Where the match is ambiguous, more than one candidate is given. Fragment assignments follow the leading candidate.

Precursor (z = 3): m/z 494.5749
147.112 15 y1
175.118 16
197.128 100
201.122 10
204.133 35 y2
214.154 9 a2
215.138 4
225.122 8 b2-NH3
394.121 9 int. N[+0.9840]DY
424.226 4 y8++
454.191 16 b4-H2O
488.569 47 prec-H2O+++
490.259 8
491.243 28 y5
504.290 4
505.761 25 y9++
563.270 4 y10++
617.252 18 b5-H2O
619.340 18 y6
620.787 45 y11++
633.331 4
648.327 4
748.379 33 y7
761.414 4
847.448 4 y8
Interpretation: QIN[+0.9840]DYVEKGTQ[+0.9840]GK
Confidence: 0.95
Alternatives: none
Mods: deamidation on N3 and deamidation on Q11
Intensity explained: 67%
Bond coverage: 9 of 12
Source protein: Alpha-1-antitrypsin (SERPINA1, P01009)
Precursor neutral mass: 1480.703 Da
Stretches of unproven order: Q1-I2, G9-Q11

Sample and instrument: The sample is from Homo sapiens. Recorded for this sample: material: dental calculus (ancient). Proteolysis was carried out with trypsin. Acquisition was done on Q Exactive HF.